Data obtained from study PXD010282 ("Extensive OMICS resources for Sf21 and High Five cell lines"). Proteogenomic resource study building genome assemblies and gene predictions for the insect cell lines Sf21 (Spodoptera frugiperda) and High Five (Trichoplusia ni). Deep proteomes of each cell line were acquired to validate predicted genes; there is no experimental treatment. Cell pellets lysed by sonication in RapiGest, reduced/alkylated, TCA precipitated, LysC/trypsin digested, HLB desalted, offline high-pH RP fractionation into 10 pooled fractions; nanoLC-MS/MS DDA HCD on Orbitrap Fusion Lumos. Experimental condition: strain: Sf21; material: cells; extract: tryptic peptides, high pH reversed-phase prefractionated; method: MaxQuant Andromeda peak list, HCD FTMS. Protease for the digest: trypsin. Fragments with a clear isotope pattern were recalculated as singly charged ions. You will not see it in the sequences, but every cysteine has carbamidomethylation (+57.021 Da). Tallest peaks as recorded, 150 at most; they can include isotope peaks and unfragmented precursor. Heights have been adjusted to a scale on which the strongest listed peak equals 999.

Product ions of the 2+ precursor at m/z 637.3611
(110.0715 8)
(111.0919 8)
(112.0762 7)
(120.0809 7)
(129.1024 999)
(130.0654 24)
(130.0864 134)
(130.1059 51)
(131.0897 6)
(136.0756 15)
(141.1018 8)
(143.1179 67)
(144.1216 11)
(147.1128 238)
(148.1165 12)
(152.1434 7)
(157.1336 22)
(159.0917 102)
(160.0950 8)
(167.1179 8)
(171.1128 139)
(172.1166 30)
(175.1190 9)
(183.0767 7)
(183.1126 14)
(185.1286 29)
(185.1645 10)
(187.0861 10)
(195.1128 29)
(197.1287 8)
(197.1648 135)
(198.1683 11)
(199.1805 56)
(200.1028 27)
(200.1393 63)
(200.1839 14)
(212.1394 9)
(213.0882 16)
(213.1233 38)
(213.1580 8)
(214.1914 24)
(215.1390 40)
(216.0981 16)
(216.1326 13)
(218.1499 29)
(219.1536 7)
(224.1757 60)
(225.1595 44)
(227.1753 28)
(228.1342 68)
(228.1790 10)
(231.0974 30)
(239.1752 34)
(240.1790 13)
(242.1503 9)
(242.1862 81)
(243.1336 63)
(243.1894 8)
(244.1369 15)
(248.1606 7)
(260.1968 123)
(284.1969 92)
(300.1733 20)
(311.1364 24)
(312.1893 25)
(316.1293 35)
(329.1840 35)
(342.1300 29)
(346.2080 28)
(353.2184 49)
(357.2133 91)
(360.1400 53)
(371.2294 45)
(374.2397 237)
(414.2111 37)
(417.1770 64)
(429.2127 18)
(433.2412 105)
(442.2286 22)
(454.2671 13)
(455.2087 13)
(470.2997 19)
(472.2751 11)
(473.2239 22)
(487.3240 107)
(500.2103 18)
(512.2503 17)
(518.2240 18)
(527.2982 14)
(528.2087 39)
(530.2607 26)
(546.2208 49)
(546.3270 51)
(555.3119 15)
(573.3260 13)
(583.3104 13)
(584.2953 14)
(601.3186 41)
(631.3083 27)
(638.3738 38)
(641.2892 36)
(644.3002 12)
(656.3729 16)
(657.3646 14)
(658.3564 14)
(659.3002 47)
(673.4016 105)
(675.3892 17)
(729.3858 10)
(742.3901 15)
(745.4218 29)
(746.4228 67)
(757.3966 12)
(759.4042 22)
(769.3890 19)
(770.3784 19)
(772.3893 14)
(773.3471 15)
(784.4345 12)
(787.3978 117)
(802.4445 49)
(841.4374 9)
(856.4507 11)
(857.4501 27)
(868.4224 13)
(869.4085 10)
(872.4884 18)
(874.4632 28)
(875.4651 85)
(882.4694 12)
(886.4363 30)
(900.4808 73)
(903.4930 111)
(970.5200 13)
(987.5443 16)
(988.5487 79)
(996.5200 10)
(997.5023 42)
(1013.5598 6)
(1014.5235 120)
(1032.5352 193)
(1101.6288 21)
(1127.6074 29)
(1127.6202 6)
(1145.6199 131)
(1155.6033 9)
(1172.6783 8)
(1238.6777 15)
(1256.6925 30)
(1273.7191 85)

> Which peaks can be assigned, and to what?
147.1128 (y1 +K) | 260.1968 (y2 +L) | 374.2397 (y3 +N) | 487.3240 (y4 +I) | 673.4016 (y5 +W) | 802.4445 (y6 +E) | 903.4930 (y7 +T) | 1032.5352 (y8 +E) | 1145.6199 (y9 +L) | 242.1862 (b2 +KL) | 371.2294 (b3 +E) | 472.2751 (b4 +T) | 601.3186 (b5 +E) | 787.3978 (b6 +W) | 900.4808 (b7 +I) | 1014.5235 (b8 +N) | 1127.6074 (b9 +L) | 129.1024 (y1-H2O) | 130.0864 (y1-NH3) | 357.2133 (y3-NH3) | 470.2997 (y4-NH3) | 656.3729 (y5-NH3) | 784.4345 (y6-H2O) | 224.1757 (b2-H2O) | 225.1595 (b2-NH3) | 353.2184 (b3-H2O) | 454.2671 (b4-H2O) | 583.3104 (b5-H2O) | 584.2953 (b5-NH3) | 769.3890 (b6-H2O) | 770.3784 (b6-NH3) | 882.4694 (b7-H2O) | 442.2286 (b7-NH3^2) | 996.5200 (b8-H2O) | 997.5023 (b8-NH3) | 214.1914 (a2) | 573.3260 (a5) | 759.4042 (a6) | 872.4884 (a7) | 1273.7191 (precursor) | 200.1393 (internal IN-CO) | 213.0882 (internal ET-H2O) | 215.1390 (internal LE-CO) | 228.1342 (internal IN) | 231.0974 (internal ET) | 243.1336 (internal LE) | 316.1293 (internal EW) | 342.1300 (internal ETE-H2O) | 360.1400 (internal ETE) | 414.2111 (internal WIN) | 417.1770 (internal TEW) | 429.2127 (internal EWI) | 473.2239 (internal LETE) | 527.2982 (internal WINL) | 530.2607 (internal TEWI) | 546.2208 (internal ETEW) | 159.0917 (immonium W) | 130.1059 (y1-H2O isotope) | 131.0897 (y1-NH3 isotope) | 148.1165 (y1 isotope) | 160.0950 (immonium W isotope) | 243.1894 (b2 isotope) | 244.1369 (internal LE isotope)

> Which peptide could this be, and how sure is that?
KLETEWINLK
Confidence: 0.99
Next best: none close

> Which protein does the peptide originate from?
Calcyclin-binding protein (LOC118271747, A0A2H1X061, Spodoptera frugiperda), residues 38 to 47.

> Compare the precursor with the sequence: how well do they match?
Taking 637.3612 as the calculated m/z, the error equals -0.1 ppm.

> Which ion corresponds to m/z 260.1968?
The signal at m/z 260.1968 corresponds to y2, namely the last 2 residues (LK), charge 1+.